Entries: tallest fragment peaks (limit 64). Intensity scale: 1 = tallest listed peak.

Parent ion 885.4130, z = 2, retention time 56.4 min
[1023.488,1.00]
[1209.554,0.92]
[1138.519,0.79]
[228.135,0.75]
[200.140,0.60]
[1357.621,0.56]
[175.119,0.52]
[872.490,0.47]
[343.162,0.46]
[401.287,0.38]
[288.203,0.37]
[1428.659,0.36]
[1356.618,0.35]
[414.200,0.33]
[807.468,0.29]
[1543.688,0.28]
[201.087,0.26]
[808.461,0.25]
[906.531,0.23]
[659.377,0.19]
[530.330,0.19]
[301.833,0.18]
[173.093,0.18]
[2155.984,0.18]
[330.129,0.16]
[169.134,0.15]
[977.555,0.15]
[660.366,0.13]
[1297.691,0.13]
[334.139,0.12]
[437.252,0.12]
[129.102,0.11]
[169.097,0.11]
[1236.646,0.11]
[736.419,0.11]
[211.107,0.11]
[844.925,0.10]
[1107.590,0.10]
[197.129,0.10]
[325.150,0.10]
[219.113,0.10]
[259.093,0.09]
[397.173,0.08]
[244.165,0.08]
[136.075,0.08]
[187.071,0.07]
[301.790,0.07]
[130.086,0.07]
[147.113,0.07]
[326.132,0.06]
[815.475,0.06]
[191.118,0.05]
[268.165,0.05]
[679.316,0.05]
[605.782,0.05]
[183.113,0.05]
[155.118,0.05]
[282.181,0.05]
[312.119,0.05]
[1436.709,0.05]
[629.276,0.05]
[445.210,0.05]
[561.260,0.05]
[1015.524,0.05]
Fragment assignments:
m/z 175.119: y1
m/z 288.203: y2
m/z 401.287: y3
m/z 530.330: y4
m/z 659.377: y5
m/z 815.475: y6
m/z 872.490: y7
m/z 1023.488: y8
m/z 1138.519: y9
m/z 1209.554: y10
m/z 1356.618: y11
m/z 228.135: b2
m/z 343.162: b3
m/z 414.200: b4
m/z 561.260: b5
m/z 211.107: b2-NH3
m/z 325.150: b3-H2O
m/z 326.132: b3-NH3
m/z 397.173: b4-NH3
m/z 200.140: a2
m/z 187.071: int DA
m/z 191.118: int AF-CO
m/z 219.113: int AF
m/z 259.093: int EE
m/z 334.139: int DAF
m/z 1357.621: y11 iso1
Putative peptide: NLDAFADC[Trioxidation]GREELIR
Estimated confidence: highly likely
Chemical formula: C72H116N22O28S | Mass error: +3.6 ppm | Bonds covered: 13 of 14 | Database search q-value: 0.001 | Source protein: Proteasome subunit alpha type (SMACR_06621, A0A8S8ZIE7) | Location: 175-189 | Taxon: Sordaria macrospora | Precursor neutral mass: 1768.811 Da | Residues whose order the peaks leave open: N1-L2

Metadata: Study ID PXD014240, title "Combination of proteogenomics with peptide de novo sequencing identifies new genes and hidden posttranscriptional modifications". The analysed material came from Sordaria macrospora. Sample details: strain: R19027 (wild type); genotype: wild type; genome: PRJNA391581; material: mycelium; time: 7 days; medium: BMM liquid medium; method: trypsin digestion, pH 8. The sample was digested using trypsin.